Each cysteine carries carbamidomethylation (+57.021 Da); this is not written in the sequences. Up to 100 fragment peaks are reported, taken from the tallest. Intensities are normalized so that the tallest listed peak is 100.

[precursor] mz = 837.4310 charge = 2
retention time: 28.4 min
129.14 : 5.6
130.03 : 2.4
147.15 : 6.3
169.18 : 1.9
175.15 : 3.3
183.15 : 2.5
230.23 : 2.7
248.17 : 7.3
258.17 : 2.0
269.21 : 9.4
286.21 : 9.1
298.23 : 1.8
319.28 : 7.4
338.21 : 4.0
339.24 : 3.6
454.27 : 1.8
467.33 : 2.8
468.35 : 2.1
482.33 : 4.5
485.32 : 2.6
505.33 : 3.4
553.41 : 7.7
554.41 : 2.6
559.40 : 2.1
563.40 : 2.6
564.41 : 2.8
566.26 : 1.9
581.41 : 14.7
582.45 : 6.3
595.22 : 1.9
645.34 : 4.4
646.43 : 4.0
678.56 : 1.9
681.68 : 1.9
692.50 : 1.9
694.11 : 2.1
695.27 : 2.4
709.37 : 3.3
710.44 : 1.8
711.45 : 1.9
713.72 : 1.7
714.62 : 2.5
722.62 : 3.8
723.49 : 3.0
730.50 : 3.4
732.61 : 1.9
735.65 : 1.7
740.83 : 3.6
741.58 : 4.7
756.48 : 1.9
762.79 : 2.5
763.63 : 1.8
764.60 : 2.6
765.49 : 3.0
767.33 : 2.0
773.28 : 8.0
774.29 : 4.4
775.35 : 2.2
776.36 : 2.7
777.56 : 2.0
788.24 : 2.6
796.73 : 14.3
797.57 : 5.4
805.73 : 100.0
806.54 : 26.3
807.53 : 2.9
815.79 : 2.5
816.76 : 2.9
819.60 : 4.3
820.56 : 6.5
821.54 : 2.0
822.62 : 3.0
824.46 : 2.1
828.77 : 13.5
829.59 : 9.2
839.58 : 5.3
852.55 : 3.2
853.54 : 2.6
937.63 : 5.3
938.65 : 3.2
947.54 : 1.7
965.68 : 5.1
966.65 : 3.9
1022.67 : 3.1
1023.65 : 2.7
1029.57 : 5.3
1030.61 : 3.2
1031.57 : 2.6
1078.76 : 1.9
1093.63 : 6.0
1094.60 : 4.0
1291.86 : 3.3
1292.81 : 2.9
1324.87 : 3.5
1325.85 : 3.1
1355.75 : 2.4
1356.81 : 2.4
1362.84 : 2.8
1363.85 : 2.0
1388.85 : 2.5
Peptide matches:
1. ERPVVPSSIGM[Oxidation]GEATK 99%
Precursor error: +1.2 ppm | Bonds covered: 11 of 15 | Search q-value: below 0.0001 | From protein: Uncharacterized protein (TGME49_297120, S8FBD0) | Position in protein: 336-351 | Protein's organism: Toxoplasma gondii | Stretches of unproven order: E1-R2, P3-V4, P6-S7, G12-E13
Assigned peaks: 129.14 = y1-H2O, 147.15 = y1, 230.23 = y2-H2O, 248.17 = y2, 269.21 = b2-NH3, 286.21 = b2, 319.28 = y3, 482.33 = b4, 505.33 = y5, 553.41 = a5, 563.40 = b5-H2O, 564.41 = b5-NH3, 581.41 = b5, 582.45 = b5 13C, 709.37 = y7, 710.44 = y7 13C, 765.49 = b7, 828.77 = precursor-H2O++, 852.55 = b8, 937.63 = a9, 965.68 = b9, 966.65 = b9 13C, 1022.67 = b10, 1093.63 = y11, 1094.60 = y11 13C, 1355.75 = b13, 1356.81 = b13 13C, 1388.85 = y14

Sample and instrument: Sample from Toxoplasma gondii. Cleaved with trypsin. Acquired on Orbitrap Eclipse. The fragment scans are low resolution (about ±0.5 m/z).